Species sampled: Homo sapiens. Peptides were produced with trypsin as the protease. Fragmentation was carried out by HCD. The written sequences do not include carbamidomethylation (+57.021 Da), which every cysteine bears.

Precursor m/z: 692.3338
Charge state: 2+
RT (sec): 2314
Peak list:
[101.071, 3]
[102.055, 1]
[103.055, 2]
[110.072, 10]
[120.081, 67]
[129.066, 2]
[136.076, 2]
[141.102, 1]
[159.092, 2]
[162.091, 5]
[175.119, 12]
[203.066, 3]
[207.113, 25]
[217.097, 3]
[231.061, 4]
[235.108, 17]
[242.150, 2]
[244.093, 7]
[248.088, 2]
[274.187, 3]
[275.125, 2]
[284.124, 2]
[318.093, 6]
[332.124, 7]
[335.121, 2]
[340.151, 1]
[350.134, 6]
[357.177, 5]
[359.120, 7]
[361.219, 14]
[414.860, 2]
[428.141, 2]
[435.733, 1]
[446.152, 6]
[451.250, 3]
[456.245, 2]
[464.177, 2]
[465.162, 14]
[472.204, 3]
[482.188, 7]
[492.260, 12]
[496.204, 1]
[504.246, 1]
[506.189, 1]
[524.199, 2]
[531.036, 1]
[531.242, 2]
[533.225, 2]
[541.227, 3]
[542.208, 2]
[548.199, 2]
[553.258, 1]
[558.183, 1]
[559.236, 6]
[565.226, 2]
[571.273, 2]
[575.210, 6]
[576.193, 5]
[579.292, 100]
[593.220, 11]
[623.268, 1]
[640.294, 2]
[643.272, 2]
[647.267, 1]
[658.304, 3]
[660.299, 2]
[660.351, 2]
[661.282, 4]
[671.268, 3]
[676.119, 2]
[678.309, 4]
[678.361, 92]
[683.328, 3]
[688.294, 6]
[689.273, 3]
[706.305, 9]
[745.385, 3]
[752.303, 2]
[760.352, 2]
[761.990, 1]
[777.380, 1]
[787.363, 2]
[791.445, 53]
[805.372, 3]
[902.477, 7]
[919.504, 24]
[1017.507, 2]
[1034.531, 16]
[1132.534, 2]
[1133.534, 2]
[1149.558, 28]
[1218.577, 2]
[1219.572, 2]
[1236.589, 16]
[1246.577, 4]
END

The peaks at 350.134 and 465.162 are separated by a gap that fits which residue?
Difference 115.028, in line with aspartate (D) (residue mass 115.027).

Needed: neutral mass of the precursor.
A neutral mass of 1382.653 Da follows from (m/z − 1.00728) × 2.

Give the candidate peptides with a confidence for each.
FSDDQLVSMSVR
Assignment confidence: 99%
Close rivals: nothing close

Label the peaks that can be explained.
Imm-Q: 101.071
Imm-F: 120.081
y1: 175.119
SD internal: 203.066
a2: 207.113
b2-H2O: 217.097
DD internal: 231.061
b2: 235.108
QL internal: 242.150
DQ internal: 244.093
y2: 274.187
SDD internal: 318.093
b3-H2O: 332.124
b3: 350.134
DQL internal: 357.177
DDQ internal: 359.120
y3: 361.219
SDDQ internal: 446.152
y8-H2O++: 451.250
DQLV internal: 456.245
b4: 465.162
DDQL internal: 472.204
y4: 492.260
a5: 565.226
b5-H2O: 575.210
b5-NH3: 576.193
y5: 579.292
b5: 593.220
y6-H2O: 660.351
a6: 678.309
y6: 678.361
p-H2O++: 683.328
b6-H2O: 688.294
b6-NH3: 689.273
b6: 706.305
a7: 777.380
b7-H2O: 787.363
y7: 791.445
b7: 805.372
y8-NH3: 902.477
y8: 919.504
y9-NH3: 1017.507
y9: 1034.531
y10-NH3: 1132.534
y10-NH3 13C: 1133.534
y10: 1149.558
y11-H2O: 1218.577
y11-NH3: 1219.572
y11: 1236.589

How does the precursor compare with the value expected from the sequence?
Theory gives m/z 692.3323; the error is then +2.2 ppm.

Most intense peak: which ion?
m/z 579.292 is y5: the last 5 residues (SMSVR), charge 1+.